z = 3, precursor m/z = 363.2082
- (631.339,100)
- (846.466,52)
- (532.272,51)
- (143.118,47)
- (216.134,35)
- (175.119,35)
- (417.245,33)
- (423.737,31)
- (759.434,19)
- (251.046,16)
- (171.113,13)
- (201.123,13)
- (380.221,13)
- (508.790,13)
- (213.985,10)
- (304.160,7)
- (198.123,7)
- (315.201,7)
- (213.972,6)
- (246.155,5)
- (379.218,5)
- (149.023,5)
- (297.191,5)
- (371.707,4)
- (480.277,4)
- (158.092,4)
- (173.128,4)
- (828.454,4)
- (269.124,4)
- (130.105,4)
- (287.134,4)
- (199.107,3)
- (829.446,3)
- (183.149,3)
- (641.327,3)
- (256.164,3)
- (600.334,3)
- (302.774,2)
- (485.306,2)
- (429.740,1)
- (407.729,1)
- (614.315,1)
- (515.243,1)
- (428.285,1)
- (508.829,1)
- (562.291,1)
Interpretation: AGISKVDIER
Estimated probability: 99%
Competing matches: none close
Chemical formula: C46H82N14O16
Monoisotopic mass: 1086.6033 Da
Explained intensity: 87%
Bonds covered: 9 of 9
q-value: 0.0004
Measured neutral mass: 1086.603 Da
Order taken from the database: none
Fragment assignments: 631.339 = y5, 846.466 = y7, 532.272 = y4, 143.118 = GI-CO internal, 216.134 = SK internal, 175.119 = y1, 417.245 = y3, 423.737 = y7²⁺, 759.434 = y6, 171.113 = GI internal, 201.123 = IS internal, 380.221 = y6²⁺, 508.790 = y9²⁺, 304.160 = y2, 198.123 = SK-H2O internal, 315.201 = SKV internal, 297.191 = SKV-H2O internal, 371.707 = y6-NH3²⁺, 480.277 = y8²⁺, 158.092 = y1-NH3, 173.128 = IS-CO internal, 828.454 = y7-H2O, 287.134 = y2-NH3, 829.446 = y7-NH3, 614.315 = y5-NH3, 515.243 = y4-NH3, 428.285 = ISKV internal

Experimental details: Ancient dental calculus from individuals at archaeological sites in the Eastern Eurasian steppe was analysed by shotgun proteomics to detect dietary milk proteins. The aim was to date the onset of ruminant and horse dairying across about 5000 years. Sample details: organism: Homo sapiens (ancient); material: dental calculus; extract: demineralized, SP3 protein extraction. The peptides result from digestion with trypsin. Recorded on Q Exactive.